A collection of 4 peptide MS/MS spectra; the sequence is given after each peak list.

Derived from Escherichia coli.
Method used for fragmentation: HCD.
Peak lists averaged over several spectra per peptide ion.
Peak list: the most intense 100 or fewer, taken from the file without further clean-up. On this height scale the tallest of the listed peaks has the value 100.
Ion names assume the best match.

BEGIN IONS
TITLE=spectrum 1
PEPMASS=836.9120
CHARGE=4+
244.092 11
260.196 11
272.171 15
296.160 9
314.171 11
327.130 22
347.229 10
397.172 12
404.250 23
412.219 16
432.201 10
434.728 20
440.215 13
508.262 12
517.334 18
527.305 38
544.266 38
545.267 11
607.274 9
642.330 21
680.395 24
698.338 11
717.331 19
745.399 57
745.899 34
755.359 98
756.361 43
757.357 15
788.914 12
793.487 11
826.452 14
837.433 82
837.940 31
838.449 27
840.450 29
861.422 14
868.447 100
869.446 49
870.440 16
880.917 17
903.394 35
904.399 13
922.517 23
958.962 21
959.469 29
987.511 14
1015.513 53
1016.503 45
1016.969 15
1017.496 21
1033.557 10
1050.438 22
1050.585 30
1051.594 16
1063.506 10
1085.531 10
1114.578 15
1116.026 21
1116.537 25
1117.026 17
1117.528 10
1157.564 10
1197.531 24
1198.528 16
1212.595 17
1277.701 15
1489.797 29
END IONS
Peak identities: {"527.305": "y4+", "642.330": "y5+ +D", "826.452": "y7+ +AI", "1212.595": "y10+ +QEE", "880.917": "y14++", "958.962": "y16++ +GV", "1116.026": "y19++ +AQN[Deamidated]", "1063.506": "y28+++", "544.266": "b4+", "698.338": "b6+ +PG", "755.359": "b7+ +G", "868.447": "b8+ +I", "434.728": "b8++", "1015.513": "b9+ +F", "508.262": "b9++", "1114.578": "b10+ +V", "840.450": "a8+", "987.511": "a9+", "244.092": "internal QN[Deamidated]", "296.160": "internal EAI-H2O", "314.171": "internal EAI", "545.267": "b4+ isotope", "756.361": "b7+ isotope", "757.357": "b7+ 2nd isotope", "869.446": "b8+ isotope", "870.440": "b8+ 2nd isotope", "959.469": "y16++ isotope", "1016.503": "b9+ isotope", "1017.496": "b9+ 2nd isotope", "1116.537": "y19++ isotope", "1117.026": "y19++ 2nd isotope", "1117.528": "y19++ 3rd isotope"}
Sequences that fit:
  RC[Carbamidomethyl]LNPGGIFVAQN[Deamidated]GVC[Carbamidomethyl]FLQQEEAIDSHRK - near certain

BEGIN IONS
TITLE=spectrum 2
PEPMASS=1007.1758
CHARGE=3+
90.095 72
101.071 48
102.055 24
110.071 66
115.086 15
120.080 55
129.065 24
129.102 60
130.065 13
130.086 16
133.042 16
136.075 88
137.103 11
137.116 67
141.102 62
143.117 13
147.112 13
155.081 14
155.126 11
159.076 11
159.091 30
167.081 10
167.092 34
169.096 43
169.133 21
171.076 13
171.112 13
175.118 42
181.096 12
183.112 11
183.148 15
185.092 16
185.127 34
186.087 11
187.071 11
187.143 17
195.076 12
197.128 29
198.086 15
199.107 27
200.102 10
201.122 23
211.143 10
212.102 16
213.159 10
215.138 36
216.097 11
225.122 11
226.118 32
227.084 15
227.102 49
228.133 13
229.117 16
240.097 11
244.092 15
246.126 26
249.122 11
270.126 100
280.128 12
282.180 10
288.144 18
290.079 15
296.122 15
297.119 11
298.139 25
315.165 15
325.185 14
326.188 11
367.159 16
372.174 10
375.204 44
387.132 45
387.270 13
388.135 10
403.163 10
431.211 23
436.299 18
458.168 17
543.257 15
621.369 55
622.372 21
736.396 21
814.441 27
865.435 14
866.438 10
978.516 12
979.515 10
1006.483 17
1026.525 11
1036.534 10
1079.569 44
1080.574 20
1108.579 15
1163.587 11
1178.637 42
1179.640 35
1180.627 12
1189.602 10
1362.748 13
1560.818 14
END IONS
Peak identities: {"175.118": "y1+ +R", "621.369": "y5+", "736.396": "y6+ +D", "865.435": "y7+ +E", "978.516": "y8+ +I", "1079.569": "y9+ +T", "1178.637": "y10+ +V", "1362.748": "y12+ +AL", "280.128": "internal APE-H2O", "298.139": "internal APE", "102.055": "immonium E", "110.071": "immonium H", "120.080": "immonium F", "136.075": "immonium Y", "622.372": "y5+ isotope", "866.438": "y7+ isotope", "979.515": "y8+ isotope", "1080.574": "y9+ isotope", "1179.640": "y10+ isotope", "1180.627": "y10+ 2nd isotope"}
Sequences that fit:
  RAPECIEFANKHNM[Oxidation]ALVTIEDLVAYR - very likely

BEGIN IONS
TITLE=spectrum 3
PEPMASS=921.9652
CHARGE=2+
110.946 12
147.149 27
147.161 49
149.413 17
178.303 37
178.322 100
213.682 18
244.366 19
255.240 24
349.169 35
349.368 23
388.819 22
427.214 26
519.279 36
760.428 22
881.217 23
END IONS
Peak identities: {"349.169": "y3+ +SDK", "519.279": "y5+ +GI", "760.428": "y7+ +LQ", "427.214": "b4+"}
Sequences that fit:
  PTLDNWQLDLQGISDK - very likely

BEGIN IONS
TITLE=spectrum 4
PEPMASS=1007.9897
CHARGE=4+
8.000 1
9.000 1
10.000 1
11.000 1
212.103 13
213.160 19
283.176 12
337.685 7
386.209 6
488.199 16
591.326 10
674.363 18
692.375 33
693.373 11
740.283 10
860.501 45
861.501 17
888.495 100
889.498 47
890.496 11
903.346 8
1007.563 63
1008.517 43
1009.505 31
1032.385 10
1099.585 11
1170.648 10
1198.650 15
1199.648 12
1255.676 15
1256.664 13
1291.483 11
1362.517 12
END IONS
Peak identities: {"488.199": "y4+", "740.283": "y6+ +HD", "903.346": "y7+ +Y", "1032.385": "y8+ +E", "1291.483": "y10+ +C[Carbamidomethyl]V", "1362.517": "y11+ +A", "591.326": "b5+", "692.375": "b6+ +T", "888.495": "b8+ +PV", "1099.585": "b11+ +PGG", "1198.650": "b12+ +V", "1255.676": "b13+ +G", "674.363": "b6-H2O+", "337.685": "b6-H2O++", "386.209": "b7-H2O++", "860.501": "a8+", "1170.648": "a12+", "212.103": "internal PGG", "693.373": "b6+ isotope", "861.501": "a8+ isotope", "889.498": "b8+ isotope", "890.496": "b8+ 2nd isotope", "1199.648": "b12+ isotope", "1256.664": "b13+ isotope"}
Sequences that fit:
  RASYITPVPGGVGPMTVATLIENTLQAC[Carbamidomethyl]VEYHDPQDE - very likely